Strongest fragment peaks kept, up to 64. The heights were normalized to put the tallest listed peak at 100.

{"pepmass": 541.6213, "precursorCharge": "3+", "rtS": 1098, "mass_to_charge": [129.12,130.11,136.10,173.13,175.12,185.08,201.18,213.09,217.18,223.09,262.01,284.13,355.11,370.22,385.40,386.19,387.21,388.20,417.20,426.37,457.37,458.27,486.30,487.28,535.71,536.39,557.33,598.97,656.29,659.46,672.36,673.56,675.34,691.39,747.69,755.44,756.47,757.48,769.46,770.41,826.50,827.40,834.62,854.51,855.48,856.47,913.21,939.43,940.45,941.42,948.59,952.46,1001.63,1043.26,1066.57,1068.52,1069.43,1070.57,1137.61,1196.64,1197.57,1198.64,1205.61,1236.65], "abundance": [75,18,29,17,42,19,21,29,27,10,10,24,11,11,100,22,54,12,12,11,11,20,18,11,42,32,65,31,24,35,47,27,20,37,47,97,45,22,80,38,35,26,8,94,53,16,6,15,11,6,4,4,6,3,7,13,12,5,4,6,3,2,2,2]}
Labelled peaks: {"y1": 175.12, "y3-NH3": 370.22, "y7++": 385.40, "y3": 387.21, "y3 13C": 388.20, "y4": 486.30, "p-H2O+++": 535.71, "y5": 557.33, "y6": 672.36, "b7": 755.44, "b7 13C": 756.47, "y7": 769.46, "y7 13C": 770.41, "b8": 854.51, "b8 13C": 855.48, "y9": 939.43, "y9 13C": 940.45, "b10": 1066.57, "b11": 1137.61, "b12": 1236.65}
Proposed sequence: VVEREAAVPDAVPDR
Confidence in the match: very strong, 99%
PTMs: none | Error: -0.2 ppm | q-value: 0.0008 | Source protein: Band 4.1-like protein 2 (Epb41l2, O70318) | Position in protein: 770-784 | Neutral mass: 1621.842 Da

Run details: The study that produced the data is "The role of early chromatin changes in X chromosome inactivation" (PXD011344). Sample: Mus musculus. The sample: strain: TX1072 female embryonic stem cell line or derived clone; material: embryonic stem cell nuclear extract; extract: anti-FLAG immunoprecipitation, on-bead digest. Cleavage enzyme: trypsin. MS instrument: Orbitrap Fusion | fragmentation: HCD. MS2 resolution: low (0.5 m/z tolerance).